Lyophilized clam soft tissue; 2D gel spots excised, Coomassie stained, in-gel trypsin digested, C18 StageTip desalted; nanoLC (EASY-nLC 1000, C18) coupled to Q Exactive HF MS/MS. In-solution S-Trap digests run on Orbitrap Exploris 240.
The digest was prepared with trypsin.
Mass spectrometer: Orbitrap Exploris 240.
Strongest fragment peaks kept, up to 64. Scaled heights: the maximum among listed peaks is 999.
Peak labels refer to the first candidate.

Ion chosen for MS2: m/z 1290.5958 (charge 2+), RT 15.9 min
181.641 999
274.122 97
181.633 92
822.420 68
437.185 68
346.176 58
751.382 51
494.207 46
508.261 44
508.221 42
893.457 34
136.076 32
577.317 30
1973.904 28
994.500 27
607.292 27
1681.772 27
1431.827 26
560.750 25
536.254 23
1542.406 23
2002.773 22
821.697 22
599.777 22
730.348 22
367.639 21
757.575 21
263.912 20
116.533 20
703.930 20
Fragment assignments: 751.382 y7, 822.420 y8, 893.457 y9, 994.500 y10, 1973.904 y18, 274.122 b2, 437.185 b3, 536.254 b4, 607.292 b5, 508.261 a4, 494.207 int. C[Carbamidomethyl]YVA, 136.076 immonium Y
Peptide matches:
1. LC[Carbamidomethyl]YVALDFEQEM[Oxidation]ATAASTSSLEK: high, 90%
Molecular formula: C110H174N26O41S2 | Monoisotopic mass: 2579.1771 Da | Precursor mass error: -0.0 ppm | Explained intensity: 27% | Cleavages seen: 8 of 22 | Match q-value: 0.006 | Observed mass: 2579.177 Da | Order not shown by the fragments: L1-C2, L6-A13, S17-K23